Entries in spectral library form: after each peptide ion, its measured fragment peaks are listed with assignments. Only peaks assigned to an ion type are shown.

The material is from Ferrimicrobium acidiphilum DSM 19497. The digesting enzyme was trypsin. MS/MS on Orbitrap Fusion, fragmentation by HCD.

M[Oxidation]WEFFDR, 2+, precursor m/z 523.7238
120.081  5% "immonium F"
158.093  3% "y1-NH3"
175.119  31% "y1"
270.125  7% "b2-CH4SO"
273.119  4% "y2-NH3"
290.145  7% "y2"
306.127  42% "a2"
334.120  15% "b2"
399.170  3% "b3-CH4SO"
420.186  3% "y3-NH3"
437.215  22% "y3"
463.166  14% "b3"
491.726  64% "p-CH4SO^2"
584.284  70% "y4"
695.318  17% "y5-H2O"
696.308  9% "y5-NH3"
713.327  100% "y5"
882.379  10% "y6-NH3"
899.406  34% "y6"
Estimated probability: 0.99